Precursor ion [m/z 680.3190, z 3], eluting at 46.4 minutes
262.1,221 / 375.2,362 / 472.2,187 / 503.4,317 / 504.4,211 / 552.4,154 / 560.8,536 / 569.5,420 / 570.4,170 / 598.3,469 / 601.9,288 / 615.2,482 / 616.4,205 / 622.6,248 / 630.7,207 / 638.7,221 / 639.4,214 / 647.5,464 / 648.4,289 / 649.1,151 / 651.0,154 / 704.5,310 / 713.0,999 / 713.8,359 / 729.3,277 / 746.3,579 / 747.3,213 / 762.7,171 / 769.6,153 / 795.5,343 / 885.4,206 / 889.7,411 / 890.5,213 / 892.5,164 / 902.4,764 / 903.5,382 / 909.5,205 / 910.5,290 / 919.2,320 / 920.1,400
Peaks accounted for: 262.1 = y2 +SR; 375.2 = y3 +I; 503.4 = y4 +Q; 795.5 = y6 +EY; 909.5 = y7 +N; 569.5 = y9(2+) +NN; 647.5 = y11(2+) +GV; 713.0 = y12(2+) +M; 762.7 = y13(2+) +V; 615.2 = b6; 746.3 = b7 +M; 902.4 = b9 +GV; 889.7 = b16(2+); 892.5 = y7-NH3; 890.5 = y15-H2O(2+); 729.3 = b7-NH3; 885.4 = b9-NH3; 747.3 = b7 M+1; 903.5 = b9 M+1
Rank 1: LAGC[Carbamidomethyl]NVMGVNNNEYQISR
How sure: secure, 99%
Other possibilities: n/a
Modifications: carbamidomethylation on C4; Matched intensity: 57%; Bonds covered: 9 of 17; Neutral mass: 2037.935 Da; Residues whose order the peaks leave open: L1-N5, G8-V9, E13-Y14, S17-R18

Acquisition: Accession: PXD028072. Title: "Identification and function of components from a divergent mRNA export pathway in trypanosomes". This one is from Trypanosoma cruzi Dm28c. Experimental condition: strain: Dm28c; genotype: wild type. The protease here was trypsin. Instrument | LTQ Orbitrap XL ETD. The fragment scans are low resolution (about ±0.5 m/z).